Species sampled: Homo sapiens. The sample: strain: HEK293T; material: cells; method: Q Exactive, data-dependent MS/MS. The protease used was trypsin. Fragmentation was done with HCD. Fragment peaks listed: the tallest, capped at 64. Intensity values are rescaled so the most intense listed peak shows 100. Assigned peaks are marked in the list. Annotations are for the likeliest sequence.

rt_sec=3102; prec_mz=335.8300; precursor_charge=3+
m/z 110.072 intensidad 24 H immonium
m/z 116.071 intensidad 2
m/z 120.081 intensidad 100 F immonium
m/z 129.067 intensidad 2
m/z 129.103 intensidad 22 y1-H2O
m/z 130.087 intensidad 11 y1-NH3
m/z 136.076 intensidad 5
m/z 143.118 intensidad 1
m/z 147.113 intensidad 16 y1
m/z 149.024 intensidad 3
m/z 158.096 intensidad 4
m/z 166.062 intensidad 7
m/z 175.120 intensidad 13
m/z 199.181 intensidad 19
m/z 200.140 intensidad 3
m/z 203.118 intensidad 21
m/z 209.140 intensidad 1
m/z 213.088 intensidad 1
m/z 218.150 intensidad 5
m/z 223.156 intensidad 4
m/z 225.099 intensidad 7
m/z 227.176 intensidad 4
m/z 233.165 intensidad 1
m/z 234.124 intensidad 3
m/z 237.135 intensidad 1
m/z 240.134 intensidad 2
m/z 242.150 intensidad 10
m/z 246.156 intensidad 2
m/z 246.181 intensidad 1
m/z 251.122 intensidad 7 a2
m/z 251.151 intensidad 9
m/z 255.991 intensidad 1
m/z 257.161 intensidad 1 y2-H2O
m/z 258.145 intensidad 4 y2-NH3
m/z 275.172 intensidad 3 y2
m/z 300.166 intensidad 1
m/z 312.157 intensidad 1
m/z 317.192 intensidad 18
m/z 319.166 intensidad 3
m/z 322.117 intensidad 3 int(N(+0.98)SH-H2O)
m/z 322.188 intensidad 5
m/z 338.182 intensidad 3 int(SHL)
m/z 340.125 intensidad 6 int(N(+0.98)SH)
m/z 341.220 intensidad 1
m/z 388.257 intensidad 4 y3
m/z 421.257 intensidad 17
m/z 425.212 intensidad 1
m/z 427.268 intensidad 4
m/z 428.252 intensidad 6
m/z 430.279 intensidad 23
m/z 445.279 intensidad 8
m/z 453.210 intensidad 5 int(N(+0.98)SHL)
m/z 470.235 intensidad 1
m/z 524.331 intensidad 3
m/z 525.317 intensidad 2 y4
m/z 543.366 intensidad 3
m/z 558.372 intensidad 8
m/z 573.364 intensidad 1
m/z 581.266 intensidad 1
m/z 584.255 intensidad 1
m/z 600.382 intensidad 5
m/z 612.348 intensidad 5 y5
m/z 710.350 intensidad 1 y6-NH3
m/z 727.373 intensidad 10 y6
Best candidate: FMN(+0.98)SHLQK
Probability correct: 90%
Other contenders: -
Molecular formula: C44H68N12O13S; Monoisotopic mass: 1004.4750 Da; Intensity explained: 48%; Protein: Probable ATP-dependent RNA helicase DDX6 (DDX6, P26196); Protein positions: 287-294; Order not shown by the fragments: F1-M2